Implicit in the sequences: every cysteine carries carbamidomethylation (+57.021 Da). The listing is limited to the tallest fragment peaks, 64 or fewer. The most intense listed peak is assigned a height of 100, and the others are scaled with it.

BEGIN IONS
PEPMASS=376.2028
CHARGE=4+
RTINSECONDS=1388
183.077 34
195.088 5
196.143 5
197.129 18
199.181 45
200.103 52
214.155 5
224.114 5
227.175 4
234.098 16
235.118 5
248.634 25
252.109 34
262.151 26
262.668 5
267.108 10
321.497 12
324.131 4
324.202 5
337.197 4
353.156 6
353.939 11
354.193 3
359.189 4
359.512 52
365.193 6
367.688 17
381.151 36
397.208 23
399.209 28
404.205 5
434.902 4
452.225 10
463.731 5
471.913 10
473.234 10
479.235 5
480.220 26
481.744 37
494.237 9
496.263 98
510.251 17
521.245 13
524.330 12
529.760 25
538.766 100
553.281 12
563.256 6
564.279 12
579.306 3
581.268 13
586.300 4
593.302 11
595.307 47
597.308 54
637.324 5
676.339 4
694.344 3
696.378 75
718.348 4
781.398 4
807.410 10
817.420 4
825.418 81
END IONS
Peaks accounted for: [(262.151, "y2"), (399.209, "y3"), (496.263, "y4"), (248.634, "y4 2+"), (597.308, "y5"), (696.378, "y6"), (825.418, "y7"), (481.744, "y8 2+"), (321.497, "y8 3+"), (510.251, "y9 2+"), (538.766, "y10 2+"), (359.512, "y10 3+"), (595.307, "y11 2+"), (397.208, "y11 3+"), (434.902, "y12 3+"), (200.103, "b2"), (479.235, "y4-NH3"), (807.410, "y7-H2O"), (404.205, "y7-H2O 2+"), (473.234, "y8-NH3 2+"), (529.760, "y10-H2O 2+"), (586.300, "y11-H2O 2+"), (183.077, "b2-NH3"), (195.088, "int. GH"), (199.181, "int. II-CO"), (227.175, "int. II"), (235.118, "int. PH"), (252.109, "int. GGH"), (267.108, "int. HE"), (324.131, "int. GHE"), (365.193, "int. IGGH"), (381.151, "int. GGHE")]
Match: AQIIGGHEVTPHSR, firm
PTMs: none
Elemental formula: C64H104N22O20
Cleavages seen: 11 of 13
Protein: Serine protease 57 (PRSS57, Q6UWY2)
Precursor neutral mass: 1500.782 Da
Order not fixed by the main ion series: A1-Q2, S13-R14

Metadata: Material from Homo sapiens was analysed. Experimental condition: material: exosomes (extracellular vesicles) from AML blasts; clinical group: acute myeloid leukemia; method: LC-MS/MS, Q Exactive. Note that fragmentation was by HCD.